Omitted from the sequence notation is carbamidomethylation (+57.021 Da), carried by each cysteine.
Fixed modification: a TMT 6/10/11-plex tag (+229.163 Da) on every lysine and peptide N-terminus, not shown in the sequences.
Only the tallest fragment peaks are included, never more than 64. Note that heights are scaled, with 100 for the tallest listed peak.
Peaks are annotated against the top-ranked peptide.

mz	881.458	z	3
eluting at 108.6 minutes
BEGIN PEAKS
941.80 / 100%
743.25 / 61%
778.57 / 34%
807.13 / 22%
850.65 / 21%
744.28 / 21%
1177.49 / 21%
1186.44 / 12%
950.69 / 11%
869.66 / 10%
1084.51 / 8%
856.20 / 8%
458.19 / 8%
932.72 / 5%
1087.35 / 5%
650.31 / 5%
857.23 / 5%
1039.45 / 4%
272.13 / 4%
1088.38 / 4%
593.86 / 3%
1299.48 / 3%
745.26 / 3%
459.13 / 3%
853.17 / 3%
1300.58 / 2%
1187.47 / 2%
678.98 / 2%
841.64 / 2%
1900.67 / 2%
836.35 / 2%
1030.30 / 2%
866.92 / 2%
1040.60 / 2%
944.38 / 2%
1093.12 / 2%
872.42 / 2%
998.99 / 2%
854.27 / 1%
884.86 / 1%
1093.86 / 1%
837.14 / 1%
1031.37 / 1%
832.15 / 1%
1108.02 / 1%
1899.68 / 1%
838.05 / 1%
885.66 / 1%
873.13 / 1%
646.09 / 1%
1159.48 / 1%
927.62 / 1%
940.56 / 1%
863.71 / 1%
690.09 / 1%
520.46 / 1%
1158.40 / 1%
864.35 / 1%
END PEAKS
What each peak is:
272.13 → y2
458.19 → y3
459.13 → y3 13C
593.86 → b7++
650.31 → b8++
678.98 → b9++
743.25 → y6
744.28 → y6 13C
778.57 → b11++
807.13 → b12++
850.65 → b13++
853.17 → b5
854.27 → b5 13C
856.20 → y7
857.23 → y7 13C
941.80 → b15-H2O++
950.69 → b15++
1039.45 → b6
1040.60 → b6 13C
1084.51 → b18-H2O++ or b18-NH3++
1087.35 → y10
1088.38 → y10 13C
1158.40 → y11
1177.49 → b19-H2O++ or b19-NH3++
1186.44 → b7
1187.47 → b7 13C
1299.48 → b8
1300.58 → b8 13C
Call: IFEAYWFLGQAGSSIPSTWPR, 99%
Modified residues: only the fixed ones; Calculated mass: 2641.3532 Da; Matched intensity: 87%; Backbone bonds with an ion: 13 of 20; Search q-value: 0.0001; Source protein: 5'-3' exonuclease PLD3 (Pld3, O35405); Stretches of unproven order: I1-Y5, P16-T18, P20-R21

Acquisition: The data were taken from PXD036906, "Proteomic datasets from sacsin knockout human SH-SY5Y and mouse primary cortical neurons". Sample: Mus musculus. enzyme=trypsin. Fragmentation method: CID. Fragment m/z values are accurate only to about 0.5.